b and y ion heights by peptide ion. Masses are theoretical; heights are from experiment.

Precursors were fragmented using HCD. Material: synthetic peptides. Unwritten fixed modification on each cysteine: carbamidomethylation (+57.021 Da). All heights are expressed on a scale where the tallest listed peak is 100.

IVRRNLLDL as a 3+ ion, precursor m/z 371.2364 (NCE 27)
132.102;12% y1 / 213.160;1% b2 / 247.129;3% y2 / 263.185;1% b4^2 / 320.206;8% b5^2 / 369.261;1% b3
376.748;17% b6^2 / 433.290;12% b7^2 / 450.275;1% y7^2 / 490.804;100% b8^2 / 499.809;2% y8^2 / 639.405;1% b5

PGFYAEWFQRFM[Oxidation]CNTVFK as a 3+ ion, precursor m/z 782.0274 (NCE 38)
147.113;39% y1 / 155.081;100% b2 / 294.181;63% y2 / 302.150;52% b3 / 393.250;7% y3 / 465.213;11% b4
494.297;5% y4 / 536.250;5% b5 / 641.804;2% b10^2 / 665.293;6% b6 / 747.355;3% y11^2 / 768.371;3% y6
840.395;2% y12^2 / 851.372;4% b7 / 998.441;2% b8 / 1021.966;2% y15^2 / 1282.600;3% b10 / 1429.669;3% b11

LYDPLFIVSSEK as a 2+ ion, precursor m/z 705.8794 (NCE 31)
147.113;38% y1 / 277.155;33% b2 / 392.182;39% b3 / 450.219;22% y4 / 510.292;46% y9^2 / 549.288;26% y5
649.337;23% y11^2 / 662.372;38% y6 / 809.440;59% y7 / 922.524;14% y8 / 1019.577;100% y9 / 1134.604;67% y10
1135.603;44% b10 / 1297.667;19% y11

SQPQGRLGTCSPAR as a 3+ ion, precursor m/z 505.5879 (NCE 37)
175.119;27% y1 / 216.098;23% b2 / 343.209;5% y3 / 430.241;5% y4 / 537.777;17% y10^2 / 601.807;32% y11^2
650.333;100% y12^2 / 748.341;5% y7 / 861.425;6% y8

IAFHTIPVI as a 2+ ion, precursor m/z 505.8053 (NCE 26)
132.102;63% y1 / 185.128;4% b2 / 231.170;8% y2 / 328.223;32% y3 / 342.197;11% b6^2 / 390.724;65% b7^2
440.258;4% b8^2 / 469.256;5% b4 / 570.303;22% b5 / 683.388;100% b6 / 780.440;8% b7 / 826.482;2% y7
879.509;66% b8 / 897.519;2% y8

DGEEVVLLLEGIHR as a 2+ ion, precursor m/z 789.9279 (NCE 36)
173.056;14% b2 / 175.119;25% y1 / 302.098;44% b3 / 312.178;12% y2 / 425.262;3% y3 / 431.141;55% b4
482.283;42% y4 / 530.209;32% b5 / 611.326;28% y5 / 629.278;13% b6 / 724.410;59% y6 / 742.362;7% b7
837.494;77% y7 / 855.446;2% b8 / 950.578;100% y8 / 1049.647;99% y9 / 1148.715;25% y10 / 1277.758;9% y11

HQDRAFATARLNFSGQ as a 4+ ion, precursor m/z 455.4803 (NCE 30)
147.076;40% y1 / 204.098;10% y2 / 266.125;7% b2 / 269.130;5% b4^2 / 304.649;4% b5^2 / 378.183;10% b6^2
385.532;6% b10^3 / 413.701;11% b7^2 / 423.227;2% b11^3 / 461.241;100% b12^3 / 464.225;5% b8^2 / 497.259;2% y9^2
499.744;3% b9^2 / 510.264;48% b13^3 / 518.599;8% y14^3 / 539.274;73% b14^3 / 558.282;57% b15^3 / 634.336;2% b11^2
691.358;55% b12^2 / 764.892;28% b13^2 / 777.395;5% y14^2 / 808.408;4% b14^2 / 836.919;9% b15^2